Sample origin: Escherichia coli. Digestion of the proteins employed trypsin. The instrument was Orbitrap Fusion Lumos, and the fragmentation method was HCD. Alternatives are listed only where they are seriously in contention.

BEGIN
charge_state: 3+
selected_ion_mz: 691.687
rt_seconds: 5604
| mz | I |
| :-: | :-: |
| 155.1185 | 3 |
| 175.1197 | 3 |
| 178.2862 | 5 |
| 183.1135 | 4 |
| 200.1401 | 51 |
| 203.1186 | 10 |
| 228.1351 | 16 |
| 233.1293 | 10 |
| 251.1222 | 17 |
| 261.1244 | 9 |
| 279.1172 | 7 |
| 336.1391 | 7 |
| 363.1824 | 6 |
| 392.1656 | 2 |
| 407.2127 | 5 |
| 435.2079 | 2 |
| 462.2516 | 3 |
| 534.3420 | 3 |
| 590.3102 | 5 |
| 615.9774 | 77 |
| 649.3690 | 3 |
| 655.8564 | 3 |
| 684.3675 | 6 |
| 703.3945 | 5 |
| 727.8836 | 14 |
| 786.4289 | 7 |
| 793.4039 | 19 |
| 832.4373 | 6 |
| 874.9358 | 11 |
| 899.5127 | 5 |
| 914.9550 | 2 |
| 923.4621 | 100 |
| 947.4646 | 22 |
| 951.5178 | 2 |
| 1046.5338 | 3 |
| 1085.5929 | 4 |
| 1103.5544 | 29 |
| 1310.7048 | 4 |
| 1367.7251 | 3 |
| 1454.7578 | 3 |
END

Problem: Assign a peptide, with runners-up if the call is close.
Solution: NIPYMSGPQWLHDFVLR, firm

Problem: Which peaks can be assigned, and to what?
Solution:
- y1, 175.12
- a2, 200.14
- b2, 228.14
- internal-PY-CO, 233.13
- internal-PY, 261.12
- internal-PYM, 392.17
- y4, 534.34
- y15+++, 615.98
- y5, 649.37
- y10++, 655.86
- y11++, 684.37
- y12++, 727.88
- y6, 786.43
- y13++, 793.40
- y14++, 874.94
- y7, 899.51
- y15-NH3++, 914.96
- y15++, 923.46
- y8, 1085.59
- y10, 1310.70
- y11, 1367.73
- y12, 1454.76